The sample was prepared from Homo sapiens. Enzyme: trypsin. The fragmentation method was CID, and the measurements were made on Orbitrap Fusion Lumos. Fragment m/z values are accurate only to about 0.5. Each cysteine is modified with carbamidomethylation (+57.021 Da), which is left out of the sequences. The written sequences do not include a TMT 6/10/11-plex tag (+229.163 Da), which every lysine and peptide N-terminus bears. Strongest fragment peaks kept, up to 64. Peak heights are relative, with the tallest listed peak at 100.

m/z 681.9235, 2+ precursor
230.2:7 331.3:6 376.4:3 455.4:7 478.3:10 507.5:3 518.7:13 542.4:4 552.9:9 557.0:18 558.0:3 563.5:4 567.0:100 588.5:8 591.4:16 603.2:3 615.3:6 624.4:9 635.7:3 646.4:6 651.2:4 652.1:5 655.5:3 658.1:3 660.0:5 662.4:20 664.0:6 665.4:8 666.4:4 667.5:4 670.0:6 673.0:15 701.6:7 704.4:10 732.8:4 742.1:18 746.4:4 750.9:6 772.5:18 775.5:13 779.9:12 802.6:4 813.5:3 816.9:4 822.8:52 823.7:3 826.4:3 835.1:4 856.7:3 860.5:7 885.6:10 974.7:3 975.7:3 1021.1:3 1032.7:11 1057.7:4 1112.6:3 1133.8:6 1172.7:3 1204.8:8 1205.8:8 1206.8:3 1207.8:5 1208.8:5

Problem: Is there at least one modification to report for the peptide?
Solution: No modifications to list.

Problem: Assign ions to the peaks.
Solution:
331.3 → b1
478.3 → b2
563.5 → a3
567.0 → b6++
588.5 → y3
591.4 → b3
662.4 → b4
673.0 → parent-H2O++
701.6 → y4
772.5 → y5
775.5 → b5
885.6 → y6
1032.7 → y7

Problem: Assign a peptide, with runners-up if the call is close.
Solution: TFIAIKPD
Reliability: 99%

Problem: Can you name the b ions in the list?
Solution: b1, b2, b3, b4, b5 and b6.